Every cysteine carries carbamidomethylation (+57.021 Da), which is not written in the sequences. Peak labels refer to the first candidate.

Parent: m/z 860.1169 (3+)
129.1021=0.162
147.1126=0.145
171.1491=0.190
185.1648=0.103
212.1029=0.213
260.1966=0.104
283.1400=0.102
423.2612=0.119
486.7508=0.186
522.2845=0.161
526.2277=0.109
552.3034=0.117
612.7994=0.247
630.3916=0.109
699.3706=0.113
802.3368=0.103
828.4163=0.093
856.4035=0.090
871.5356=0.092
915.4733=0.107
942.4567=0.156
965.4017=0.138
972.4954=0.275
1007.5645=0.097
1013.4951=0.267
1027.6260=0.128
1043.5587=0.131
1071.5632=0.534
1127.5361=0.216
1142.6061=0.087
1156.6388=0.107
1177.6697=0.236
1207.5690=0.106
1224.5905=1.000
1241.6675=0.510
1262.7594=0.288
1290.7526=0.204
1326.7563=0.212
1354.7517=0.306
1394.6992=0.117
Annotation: y1 +K 147.1126 | y2 +I 260.1966 | y3 +Y 423.2612 | y4 +E 552.3034 | y5 +F 699.3706 | y6 +E 828.4163 | y7 +N 942.4567 | y8 +A 1013.4951 | y9 +N 1127.5361 | y10 +P 1224.5905 | y10^2 612.7994 | y12 +GL 1394.6992 | b8 915.4733 | b9 +G 972.4954 | b9^2 486.7508 | b10 +V 1071.5632 | b12 +IG 1241.6675 | b13 +L 1354.7517 | y1-18 129.1021 | y10-17 1207.5690 | b10-64 1007.5645 | b12-64 1177.6697 | b13-64 1290.7526 | a2 171.1491 | a10 1043.5587 | a13 1326.7563 | PN internal 212.1029 | PNA internal 283.1400 | PNANE internal 526.2277
Proposed sequence: VVQM(+15.99)GLRDGVIGLPNANEFEYIK
Certainty: firm
PTMs: oxidation on M4
Calculated mass: 2577.3261 Da
Bonds covered: 15 of 22

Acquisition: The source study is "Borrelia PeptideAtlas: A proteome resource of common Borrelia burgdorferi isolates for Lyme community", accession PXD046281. The sample derives from Borreliella burgdorferi. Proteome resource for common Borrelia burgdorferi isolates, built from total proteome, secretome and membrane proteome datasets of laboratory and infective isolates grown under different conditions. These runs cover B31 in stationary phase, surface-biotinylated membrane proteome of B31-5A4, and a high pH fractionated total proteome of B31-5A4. Sample conditions: run type: fraction series; strain: B31-5A4; extract: total proteome, high pH reversed-phase fractionation; fraction: fraction 7.